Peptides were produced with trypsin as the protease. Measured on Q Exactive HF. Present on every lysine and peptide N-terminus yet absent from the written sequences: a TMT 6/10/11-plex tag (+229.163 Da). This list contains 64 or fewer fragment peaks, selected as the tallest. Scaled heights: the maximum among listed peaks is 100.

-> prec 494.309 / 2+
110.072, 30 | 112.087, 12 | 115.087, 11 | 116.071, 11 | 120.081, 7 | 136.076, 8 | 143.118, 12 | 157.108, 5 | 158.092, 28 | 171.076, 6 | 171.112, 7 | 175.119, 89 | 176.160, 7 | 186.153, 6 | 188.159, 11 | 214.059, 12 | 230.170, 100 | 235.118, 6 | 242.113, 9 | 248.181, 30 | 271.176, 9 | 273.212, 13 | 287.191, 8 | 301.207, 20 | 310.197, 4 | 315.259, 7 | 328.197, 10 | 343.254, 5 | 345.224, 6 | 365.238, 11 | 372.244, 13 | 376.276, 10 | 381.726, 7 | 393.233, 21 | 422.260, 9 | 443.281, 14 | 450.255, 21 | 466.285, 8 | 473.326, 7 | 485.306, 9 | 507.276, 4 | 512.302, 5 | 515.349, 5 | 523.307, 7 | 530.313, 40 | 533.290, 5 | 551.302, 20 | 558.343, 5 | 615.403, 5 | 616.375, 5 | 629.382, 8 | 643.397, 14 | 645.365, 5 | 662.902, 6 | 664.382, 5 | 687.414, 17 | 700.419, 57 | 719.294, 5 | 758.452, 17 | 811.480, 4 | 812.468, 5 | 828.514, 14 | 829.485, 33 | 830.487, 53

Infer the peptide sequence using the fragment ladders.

For the precursor at m/z 494.309 in charge state 2+, the neutral mass is 986.603 Da.

y ions: C-terminus first, starting mass water plus a proton (19.018):
y1 175.119: +156.101 = R
y3 345.224: +170.105 = possibly A + V, or G + L/I (order not shown)
y(n) 616.375: +271.151 = an open gap
y(n) 687.414: +71.039 = A
Difference between MH+ and the last y ion: 300.20 = A with the terminal +229.16

Here is the b series, read from the N-terminus and starting from a proton (1.007):
b1 301.207: +300.200 = A with the terminal +229.16
b2 372.244: +71.037 = A
b3 443.281: +71.037 = A
b4 530.313: +87.032 = S
b5 643.397: +113.084 = L/I
b6 700.419: +57.022 = G
Mass difference, last b ion to MH+ minus H2O: 269.18 = possibly L/I + R (order not shown)

Between the cleavages of b 700.419 and y 175.119, by the precursor mass: 113.08 = L/I

The peptide that matches is AAASLGIR, with a calculated mass of 986.608 Da. Telling L from I takes more than these masses.

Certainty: 99%
Peak assignments:
230.170  whole tag
175.119  y1
700.419  b6
530.313  b4
158.092  y1-NH3
301.207  b1
687.414  y7
443.281  b3
643.397  b5
372.244  b2
273.212  a1
112.087  imm(R-NH3)
328.197  y3-NH3
271.176  y2-NH3
485.306  prec-H2O++
345.224  y3
615.403  a5
512.302  b4-H2O
157.108  y1-H2O
616.375  y6